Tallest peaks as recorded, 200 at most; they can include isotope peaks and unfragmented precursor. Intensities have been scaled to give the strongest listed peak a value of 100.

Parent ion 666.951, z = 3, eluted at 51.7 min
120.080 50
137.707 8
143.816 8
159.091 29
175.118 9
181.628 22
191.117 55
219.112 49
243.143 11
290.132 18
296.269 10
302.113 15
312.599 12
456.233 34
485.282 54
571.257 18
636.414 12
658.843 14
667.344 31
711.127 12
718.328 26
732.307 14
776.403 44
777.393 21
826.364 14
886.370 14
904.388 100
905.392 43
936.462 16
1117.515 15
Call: AFMWDSGSNVGEFDGHSR (prob. 90%)
Modifications: none
Molecular formula: C86H119N25O29S
Matched intensity: 60%
Cleavages seen: 8 of 17
Observed mass: 1997.831 Da
Order not shown by the fragments: A1-F2, M3-W4, D5-S8, N9-V10, G11-E12, G15-S17
Matched peaks:
y8	904.388
a2	191.117
F immonium	120.080
b2	219.112
y8 isotope	905.392
y4	456.233
W immonium	159.091
y6	718.328
y5	571.257
y10	1117.515
int(WD)	302.113
y14++	732.307
y8-H2O	886.370
y1	175.118

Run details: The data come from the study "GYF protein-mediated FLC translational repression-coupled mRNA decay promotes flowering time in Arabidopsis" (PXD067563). Sample source (organism): Arabidopsis thaliana. GFP-Trap immunoprecipitation followed by mass spectrometry was used to identify proteins interacting with the GYF1 protein, which regulates FLC mRNA decay and translation and thereby flowering time in Arabidopsis. One-week-old gyf-1 seedlings complemented with pGYF1-GYF1-GFP were compared with wild-type seedlings lacking the GFP fusion, which served as a background control. Recorded for this sample: material: seedlings; time: 1 week old; genotype: wild type; treatment: GFP-Trap pull-down; extract: GFP-Trap immunoprecipitate, on-bead digest. The peptides come from proteins digested with trypsin. MS instrument: Orbitrap Eclipse | fragmentation: HCD.